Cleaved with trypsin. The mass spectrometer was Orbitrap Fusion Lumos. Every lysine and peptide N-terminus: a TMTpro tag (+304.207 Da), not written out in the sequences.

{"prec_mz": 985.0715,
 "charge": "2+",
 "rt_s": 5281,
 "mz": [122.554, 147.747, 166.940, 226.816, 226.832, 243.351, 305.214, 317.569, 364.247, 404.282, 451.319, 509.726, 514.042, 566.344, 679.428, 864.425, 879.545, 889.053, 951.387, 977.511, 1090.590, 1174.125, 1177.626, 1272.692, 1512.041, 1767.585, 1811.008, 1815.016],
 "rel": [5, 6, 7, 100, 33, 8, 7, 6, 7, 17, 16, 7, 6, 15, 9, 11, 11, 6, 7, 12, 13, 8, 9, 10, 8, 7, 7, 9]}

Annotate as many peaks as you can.
451.319  y(1) +K
566.344  y(2) +D
679.428  y(3) +I
879.545  y(5) +SL
404.282  b(1) +V
864.425  b(5)
977.511  b(6) +L
1090.590  b(7) +L
1177.626  b(8) +S
1272.692  b(9)-H2O
305.214  cleaved tag

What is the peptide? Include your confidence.
VSDEELLSLIDK
Confidence: 99%
Could also be: none in contention

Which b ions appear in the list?
b1, b5, b6, b7 and b8.

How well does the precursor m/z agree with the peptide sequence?
The error is +0.4 ppm relative to the theoretical m/z of 985.0711.

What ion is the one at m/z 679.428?
The peak at m/z 679.428 comes from y(3), that is, the last 3 residues (IDK), charge 1+.